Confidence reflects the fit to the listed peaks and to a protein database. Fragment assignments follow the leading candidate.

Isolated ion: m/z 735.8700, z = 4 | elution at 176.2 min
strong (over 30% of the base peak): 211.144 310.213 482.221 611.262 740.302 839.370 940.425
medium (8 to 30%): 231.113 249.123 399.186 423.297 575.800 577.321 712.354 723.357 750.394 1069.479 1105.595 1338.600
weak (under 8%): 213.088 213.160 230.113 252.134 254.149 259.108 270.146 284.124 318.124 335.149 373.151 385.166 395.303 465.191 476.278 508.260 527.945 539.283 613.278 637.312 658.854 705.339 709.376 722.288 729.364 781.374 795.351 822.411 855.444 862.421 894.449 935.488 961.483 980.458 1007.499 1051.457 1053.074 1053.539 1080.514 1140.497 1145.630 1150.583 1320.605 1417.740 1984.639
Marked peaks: 335.149 (y2), 482.221 (y3), 611.262 (y4), 740.302 (y5), 839.370 (y6), 940.425 (y7), 1069.479 (y8), 1140.497 (y9), 1338.600 (y11), 318.124 (y2-NH3), 465.191 (y3-NH3), 722.288 (y5-H2O), 1051.457 (y8-H2O), 1320.605 (y11-H2O), 211.144 (int. IP), 213.160 (int. LV), 252.134 (int. PTA-H2O), 270.146 (int. PTA), 310.213 (int. PLV), 399.186 (int. PTAE), 423.297 (int. IPLV)
Shortlist:
- AIPLVLVSGNHDIGNTPTAETVEEFC[Carbamidomethyl]R selected as M+1 (50%)
- AIPLVLVSGN[Deamidated]HDIGNTPTAETVEEFC[Carbamidomethyl]R (20%)
- AIPLVLVSGNHDIGN[Deamidated]TPTAETVEEFC[Carbamidomethyl]R (20%)
Taxon: Homo sapiens

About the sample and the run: Source organism: Homo sapiens. Conditions of this sample: material: colon mucosa biopsy (sigmoid); clinical group: ulcerative colitis (non-inflamed tissue); method: nanoLC C18, Q Exactive Plus, positive DDA, label-free. Protease: trypsin. The method of fragmentation was HCD.